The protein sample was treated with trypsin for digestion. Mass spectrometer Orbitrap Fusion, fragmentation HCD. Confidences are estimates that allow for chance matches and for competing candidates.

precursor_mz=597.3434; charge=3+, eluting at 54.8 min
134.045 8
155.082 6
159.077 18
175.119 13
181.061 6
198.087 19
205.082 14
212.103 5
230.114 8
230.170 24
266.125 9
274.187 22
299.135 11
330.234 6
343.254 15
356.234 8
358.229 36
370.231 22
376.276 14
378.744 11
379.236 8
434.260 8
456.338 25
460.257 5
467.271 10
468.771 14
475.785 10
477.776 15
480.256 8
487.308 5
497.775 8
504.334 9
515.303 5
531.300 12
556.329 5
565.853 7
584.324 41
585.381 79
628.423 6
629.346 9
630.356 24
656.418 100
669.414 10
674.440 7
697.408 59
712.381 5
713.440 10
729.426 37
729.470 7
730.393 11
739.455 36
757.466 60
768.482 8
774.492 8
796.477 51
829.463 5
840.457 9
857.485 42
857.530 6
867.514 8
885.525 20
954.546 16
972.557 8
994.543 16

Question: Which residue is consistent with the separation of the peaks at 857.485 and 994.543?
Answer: With a residue mass of 137.059, histidine (H) matches the gap of 137.058.

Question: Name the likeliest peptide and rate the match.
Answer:
  [TMT6plex]-QPELVHQVVQEVR (prob. 99%)

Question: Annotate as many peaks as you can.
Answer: 175.119 y1 | 230.170 cleaved tag | 274.187 y2 | 330.234 a1 | 358.229 b1 | 467.271 b6^2 | 497.775 y8^2 | 531.300 b7^2 | 556.329 a3 | 584.324 b3 | 630.356 y5 | 669.414 a4 | 697.408 b4 | 729.426 y6 | 768.482 a5 | 796.477 b5 | 840.457 y7-NH3 | 857.485 y7 | 994.543 y8

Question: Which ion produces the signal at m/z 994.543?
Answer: The peak at m/z 994.543 belongs to y8, i.e. the last 8 residues (HQVVQEVR), charge 1+.

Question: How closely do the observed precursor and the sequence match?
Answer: Computed m/z 597.3423, giving +1.9 ppm error.